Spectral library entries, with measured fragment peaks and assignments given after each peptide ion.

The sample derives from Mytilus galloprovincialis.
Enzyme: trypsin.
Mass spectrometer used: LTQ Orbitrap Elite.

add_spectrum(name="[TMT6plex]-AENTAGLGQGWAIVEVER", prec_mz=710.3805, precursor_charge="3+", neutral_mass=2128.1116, ms2=[(102.055, 4, "immonium E"), (110.071, 5), (120.081, 4), (132.080, 5), (136.075, 6), (143.117, 5, "int GL-CO"), (157.133, 3), (159.092, 17, "immonium W"), (171.113, 3, "int GL"), (175.119, 15, "y1"), (183.149, 7), (185.166, 3), (186.087, 6, "int GQ"), (198.087, 3), (201.123, 3, "int VE-CO"), (211.144, 2), (216.112, 4), (229.117, 5, "int VE"), (230.171, 13, "intact tag"), (245.111, 3), (253.241, 12), (255.261, 15), (259.274, 23), (275.942, 2), (287.135, 4, "y2-NH3"), (289.594, 3), (301.207, 4, "b1"), (304.162, 4, "y2"), (305.509, 3), (315.144, 4, "int GWA"), (325.512, 3), (338.738, 3), (340.186, 3), (342.201, 4, "int IVE"), (343.098, 3), (370.719, 3), (376.275, 5), (403.229, 8, "y3"), (424.876, 2), (430.248, 8, "b2"), (463.533, 3), (487.207, 5), (502.282, 4), (516.298, 6, "a3"), (520.209, 3), (526.495, 3), (530.275, 6), (532.272, 9, "y4"), (537.914, 3), (542.431, 3), (544.293, 17, "b3"), (550.847, 3), (560.258, 3), (581.684, 3), (601.312, 10), (606.160, 4), (617.345, 7, "a4"), (627.329, 10, "b4-H2O"), (627.651, 3), (631.339, 22, "y5"), (644.345, 10), (645.341, 26, "b4"), (659.969, 3), (660.349, 3), (670.332, 4), (686.044, 3), (688.343, 9), (716.378, 38, "b5"), (744.424, 24, "y6"), (745.417, 8), (773.397, 100, "b6"), (790.387, 3), (807.413, 6), (815.463, 45, "y7"), (818.056, 3), (858.483, 8, "a7"), (886.484, 22, "b7"), (943.506, 14, "b8"), (966.130, 3), (993.692, 4), (1001.538, 22, "y8"), (1033.472, 4), (1058.563, 44, "y9"), (1071.554, 8, "b9"), (1103.347, 6), (1128.582, 17, "b10"), (1138.399, 4), (1243.640, 25, "y11"), (1261.710, 4), (1333.803, 4), (1334.749, 4), (1440.075, 4), (1467.511, 6), (1603.914, 5), (1694.205, 6), (1756.824, 5), (1775.910, 5), (1862.951, 5), (1894.117, 5), (1953.981, 5)])
Probability: 99%

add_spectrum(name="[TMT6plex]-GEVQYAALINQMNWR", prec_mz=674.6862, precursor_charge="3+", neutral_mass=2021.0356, ms2=[(101.071, 6, "immonium Q"), (120.080, 3), (131.211, 2), (135.572, 2), (136.076, 53, "immonium Y"), (149.233, 2), (175.119, 8, "y1"), (199.180, 4), (209.946, 3), (216.705, 3), (223.565, 3), (228.134, 2, "int VQ"), (229.420, 2), (230.170, 11, "intact tag"), (240.434, 2), (243.108, 6, "int NQ"), (247.107, 3), (253.241, 7), (255.261, 13), (256.255, 2), (257.255, 9), (261.268, 10), (270.964, 2), (273.135, 4), (315.817, 3), (316.311, 3), (327.434, 3), (344.172, 6, "y2-NH3"), (346.186, 3), (356.192, 2, "int INQ"), (361.198, 4, "y2"), (367.340, 3), (383.989, 3), (388.238, 3, "a2"), (390.207, 3), (395.135, 3), (404.554, 3), (410.350, 3), (413.194, 3), (416.234, 14, "b2"), (437.027, 3), (458.214, 4, "y3-NH3"), (471.773, 3), (475.241, 8, "y3"), (484.410, 3), (515.303, 44, "b3"), (515.336, 4), (532.328, 9), (567.602, 4), (601.585, 3), (605.460, 3), (606.282, 14, "y4"), (615.366, 9, "a4"), (615.568, 3), (642.359, 5), (643.361, 100, "b4"), (683.441, 4), (687.413, 3), (697.108, 4), (706.845, 3), (722.151, 3), (732.676, 3), (734.338, 7, "y5"), (751.903, 4), (778.428, 12, "a5"), (778.550, 3), (806.424, 40, "b5"), (817.930, 4), (825.058, 4), (834.249, 3), (848.383, 50, "y6"), (849.475, 4), (876.892, 3), (877.463, 37, "b6"), (887.735, 4), (920.495, 6), (948.495, 44, "b7"), (961.467, 35, "y7"), (971.512, 4), (980.790, 4), (1034.589, 5), (1061.576, 7, "b8"), (1074.544, 17, "y8"), (1145.582, 17, "y9"), (1156.038, 4), (1190.582, 4), (1215.167, 5), (1248.323, 4), (1260.521, 4), (1307.465, 4), (1373.436, 4), (1404.328, 4), (1438.775, 5), (1503.002, 5), (1513.831, 4), (1804.465, 5), (1817.395, 4), (1821.648, 5), (1840.025, 5), (1929.144, 5)])
Probability: 99%